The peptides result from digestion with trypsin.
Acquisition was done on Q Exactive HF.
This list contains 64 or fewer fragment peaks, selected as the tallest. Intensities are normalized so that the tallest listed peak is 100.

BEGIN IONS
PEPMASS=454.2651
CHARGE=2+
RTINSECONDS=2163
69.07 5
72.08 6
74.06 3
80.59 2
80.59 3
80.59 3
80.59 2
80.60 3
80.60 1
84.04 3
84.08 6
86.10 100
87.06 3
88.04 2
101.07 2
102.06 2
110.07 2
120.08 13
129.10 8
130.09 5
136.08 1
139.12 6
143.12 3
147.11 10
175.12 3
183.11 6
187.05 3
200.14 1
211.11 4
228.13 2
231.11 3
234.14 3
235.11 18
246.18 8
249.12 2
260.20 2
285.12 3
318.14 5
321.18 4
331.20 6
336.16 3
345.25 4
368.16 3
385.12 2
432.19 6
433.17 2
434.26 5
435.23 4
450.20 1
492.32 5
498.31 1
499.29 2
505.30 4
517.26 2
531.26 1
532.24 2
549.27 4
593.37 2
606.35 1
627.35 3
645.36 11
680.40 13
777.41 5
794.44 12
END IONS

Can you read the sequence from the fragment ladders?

Taking the precursor at m/z 454.2651 with its charge of 2+, we get a neutral mass of 906.516 Da.

y ladder as read from the C-terminus, with water plus a proton (19.018) as the base:
y1 147.11: +128.09 = K
y2 246.18: +99.07 = V
y3 345.25: +99.07 = V
y4 492.32: +147.07 = F
y5 593.37: +101.05 = T
y6 680.40: +87.03 = S
y7 794.44: +114.04 = N
From: last y ion; to: whole peptide (MH+); difference: 113.08 = L/I

INSTFVVK is the matched peptide, and its calculated mass is 906.517 Da. The steps do not tell L from I, so the letters chosen there are not shown by the ladders.

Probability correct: 99%
Fragment annotation:
- 86.10: imm. L/I
- 680.40: y6
- 120.08: imm. F
- 794.44: y7
- 147.11: y1
- 129.10: y1-H2O
- 246.18: y2
- 84.08: imm. K-NH3
- 72.08: imm. V
- 777.41: y7-NH3
- 492.32: y4
- 130.09: y1-NH3
- 318.14: int(STF-H2O)
- 211.11: b2-NH3
- 435.23: int(STFV)
- 345.25: y3
- 336.16: int(STF)
- 231.11: int(TF-H2O)
- 87.06: imm. N
- 74.06: imm. T
- 228.13: b2
- 249.12: int(TF)
- 593.37: y5
- 450.20: int(NSTF)
- 200.14: a2